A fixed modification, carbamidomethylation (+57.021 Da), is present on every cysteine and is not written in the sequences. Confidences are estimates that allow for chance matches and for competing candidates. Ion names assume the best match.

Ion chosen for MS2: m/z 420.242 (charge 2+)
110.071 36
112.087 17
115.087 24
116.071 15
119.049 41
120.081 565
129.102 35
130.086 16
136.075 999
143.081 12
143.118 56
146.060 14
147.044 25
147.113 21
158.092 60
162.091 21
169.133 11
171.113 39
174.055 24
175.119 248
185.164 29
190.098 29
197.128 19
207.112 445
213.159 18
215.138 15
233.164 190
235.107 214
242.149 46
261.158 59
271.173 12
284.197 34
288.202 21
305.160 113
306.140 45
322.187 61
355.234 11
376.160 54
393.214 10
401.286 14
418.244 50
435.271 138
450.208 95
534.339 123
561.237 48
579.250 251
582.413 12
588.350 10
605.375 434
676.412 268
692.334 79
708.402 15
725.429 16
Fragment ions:
| m/z | ion |
|---|---|
| 175.12 | y(1) +R |
| 322.19 | y(2) +F |
| 435.27 | y(3) +I |
| 534.34 | y(4) +V |
| 605.38 | y(5) +A |
| 676.41 | y(6) +A |
| 235.11 | b(2) +YA |
| 158.09 | y(1)-NH3 |
| 305.16 | y(2)-NH3 |
| 418.24 | y(3)-NH3 |
| 588.35 | y(5)-NH3 |
| 207.11 | a(2) |
| 115.09 | internal AA-CO |
| 143.08 | internal AA |
| 143.12 | internal AV-CO |
| 171.11 | internal AV |
| 185.16 | internal VI-CO |
| 213.16 | internal VI |
| 233.16 | internal IF-CO |
| 242.15 | internal AAV |
| 261.16 | internal IF |
| 284.20 | internal AVI |
| 355.23 | internal AAVI |
| 112.09 | Imm-R-NH3 |
| 120.08 | Imm-F |
| 136.08 | Imm-Y |
What it could be: {"YAAVIFR": "99%"}
Modified residues: none | Matched intensity: 81% | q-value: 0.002 | Observed mass: 838.469 Da | Residues the ladder does not order: none

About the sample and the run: Species in the dataset: Spodoptera frugiperda and Trichoplusia ni. Sample details: strain: Sf21; material: cells; extract: tryptic peptides, high pH reversed-phase prefractionated; method: MaxQuant Andromeda peak list, HCD FTMS. Digest: trypsin. Charge deconvolution was applied to those fragments whose charge was readable.